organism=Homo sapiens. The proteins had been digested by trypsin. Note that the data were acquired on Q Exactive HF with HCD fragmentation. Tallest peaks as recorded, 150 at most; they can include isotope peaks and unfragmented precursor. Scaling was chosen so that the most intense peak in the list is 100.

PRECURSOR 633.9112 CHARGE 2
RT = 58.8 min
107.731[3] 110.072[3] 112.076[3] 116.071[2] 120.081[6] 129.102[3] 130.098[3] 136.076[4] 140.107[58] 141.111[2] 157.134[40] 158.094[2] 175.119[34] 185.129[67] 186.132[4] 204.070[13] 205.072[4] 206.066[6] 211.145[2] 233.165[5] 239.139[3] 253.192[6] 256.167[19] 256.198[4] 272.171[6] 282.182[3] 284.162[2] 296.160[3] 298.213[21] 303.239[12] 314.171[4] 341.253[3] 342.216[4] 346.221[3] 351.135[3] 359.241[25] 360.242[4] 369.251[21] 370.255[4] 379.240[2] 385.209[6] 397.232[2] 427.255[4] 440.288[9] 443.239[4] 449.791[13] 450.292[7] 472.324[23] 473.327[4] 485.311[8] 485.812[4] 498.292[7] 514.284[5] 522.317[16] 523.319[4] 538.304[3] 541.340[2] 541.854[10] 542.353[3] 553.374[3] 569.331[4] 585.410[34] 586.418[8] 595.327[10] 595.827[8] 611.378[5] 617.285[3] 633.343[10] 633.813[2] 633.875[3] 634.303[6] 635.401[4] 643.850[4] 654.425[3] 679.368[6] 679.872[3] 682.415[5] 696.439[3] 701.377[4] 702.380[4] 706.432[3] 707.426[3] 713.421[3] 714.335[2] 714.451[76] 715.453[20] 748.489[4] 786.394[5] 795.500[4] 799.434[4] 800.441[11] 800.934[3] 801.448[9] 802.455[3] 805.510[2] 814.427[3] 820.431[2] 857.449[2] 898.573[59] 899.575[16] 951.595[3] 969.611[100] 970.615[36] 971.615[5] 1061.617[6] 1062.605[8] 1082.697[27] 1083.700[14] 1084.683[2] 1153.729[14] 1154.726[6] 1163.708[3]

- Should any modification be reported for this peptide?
  Yes, it carries propionylation on K5 and propionylation on K9.

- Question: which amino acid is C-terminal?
  Arginine, R.

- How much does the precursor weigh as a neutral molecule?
  Neutral mass = 2 × (m/z − 1.00728) = 1265.808 Da.

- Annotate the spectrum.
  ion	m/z
y7	969.61
y5	714.45
b2	185.13
y6	898.57
a2	157.13
y7 M+1	970.62
y1	175.12
y4	585.41
y8	1082.70
y2	359.24
y3	472.32
b3	298.21
b4	369.25
y5 M+1	715.45
int AK(prop)	256.17
y6 M+1	899.58
y9	1153.73
y8 M+1	1083.70
y6 2+	449.79
y8 2+	541.85
int AIAK(prop)	440.29
y7 2+	485.31
y4 M+1	586.42
int IAK(prop)E	498.29
y6 2+ M+1	450.29
int AK(prop)E	385.21
y9 M+1	1154.73
b6	682.42
y7 M+2	971.62
y3 M+1	473.33
b7	795.50
b4 M+1	370.26
int K(prop)EL	427.26
int K(prop)E	314.17
y7 2+ M+1	485.81
y2-NH3	342.22
y2 M+1	360.24
b2 M+1	186.13
int K(prop)E-H2O	296.16
b5	553.37
a4	341.25
y5-H2O	696.44
y7-H2O	951.60
y8 2+ M+1	542.35
y1-NH3	158.09

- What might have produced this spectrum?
  IAIAK(prop)ELIK(prop)R
How sure: fairly high, 90%

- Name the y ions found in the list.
  y1, y2, y3, y4, y5, y6, y7, y8 and y9.

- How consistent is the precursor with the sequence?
  The deviation from the calculated m/z of 633.9108 is +0.6 ppm.

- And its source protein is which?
  UPF0415 protein C7orf25 (C7orf25, Q9BPX7), residues 11 to 20.